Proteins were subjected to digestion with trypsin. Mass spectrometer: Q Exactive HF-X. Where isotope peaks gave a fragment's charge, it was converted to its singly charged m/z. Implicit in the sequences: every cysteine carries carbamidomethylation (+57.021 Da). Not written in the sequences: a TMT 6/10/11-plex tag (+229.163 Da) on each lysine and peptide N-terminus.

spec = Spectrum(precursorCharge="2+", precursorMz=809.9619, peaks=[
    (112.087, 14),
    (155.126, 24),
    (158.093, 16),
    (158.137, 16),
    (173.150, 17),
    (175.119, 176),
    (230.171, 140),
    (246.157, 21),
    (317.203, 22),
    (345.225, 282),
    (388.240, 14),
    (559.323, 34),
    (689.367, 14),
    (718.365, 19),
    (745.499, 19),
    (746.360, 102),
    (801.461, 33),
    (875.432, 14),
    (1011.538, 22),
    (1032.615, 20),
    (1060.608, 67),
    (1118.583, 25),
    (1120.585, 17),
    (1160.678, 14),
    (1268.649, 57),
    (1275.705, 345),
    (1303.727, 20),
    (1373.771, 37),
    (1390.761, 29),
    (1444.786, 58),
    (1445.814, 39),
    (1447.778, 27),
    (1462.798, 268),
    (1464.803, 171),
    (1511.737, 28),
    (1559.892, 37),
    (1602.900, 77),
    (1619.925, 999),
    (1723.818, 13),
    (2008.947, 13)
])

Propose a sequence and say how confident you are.
SAKGEEVDVAR
Certainty: 0.99
Could also be: none close

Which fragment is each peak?
345.225	y3
175.119	y1
230.171	tag ion
1060.608	b6
1373.771	b9
559.323	y5
317.203	b1
246.157	y2
1032.615	a6
745.499	b3
158.093	y1-NH3
388.240	b2
112.087	imm(R-NH3)

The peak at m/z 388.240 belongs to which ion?
The signal at m/z 388.240 corresponds to b2, namely the first 2 residues (SA), charge 1+.